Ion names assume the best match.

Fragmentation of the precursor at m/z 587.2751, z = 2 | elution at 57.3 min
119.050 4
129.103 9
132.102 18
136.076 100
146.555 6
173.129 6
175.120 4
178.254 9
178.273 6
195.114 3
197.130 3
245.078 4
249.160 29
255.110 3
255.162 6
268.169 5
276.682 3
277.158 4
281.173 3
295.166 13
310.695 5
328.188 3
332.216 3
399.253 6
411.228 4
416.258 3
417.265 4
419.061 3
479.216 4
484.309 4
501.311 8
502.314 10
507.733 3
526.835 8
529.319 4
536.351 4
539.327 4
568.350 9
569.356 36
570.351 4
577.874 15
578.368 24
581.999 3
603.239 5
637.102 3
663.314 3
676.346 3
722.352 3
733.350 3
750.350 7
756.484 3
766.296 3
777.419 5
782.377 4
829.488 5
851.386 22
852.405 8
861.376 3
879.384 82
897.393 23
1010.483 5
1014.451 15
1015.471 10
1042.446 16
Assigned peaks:
ion	m/z
imm. Y	136.08
b7	879.38
a2	249.16
y7	897.39
y1	132.10
b8	1042.45
a8	1014.45
y2	295.17
b6	750.35
y8	1010.48
y6	782.38
b2	277.16
a6	722.35
b5	663.31
b7-H2O	861.38
Suggested sequence: YIDRDSEYL - high
PTMs: none
Theoretical neutral mass: 1172.5350 Da
Precursor mass error: +0.6 ppm
Explained intensity: 51%
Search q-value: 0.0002
Species: Homo sapiens
Order taken from the database: R4-D5

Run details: The sample under study is from Homo sapiens. Sample details: clinical group: acute myeloid leukemia; extract: HLA-bound peptides (immunoprecipitation). The samples were not digested with a protease. Ion dissociation was performed by HCD.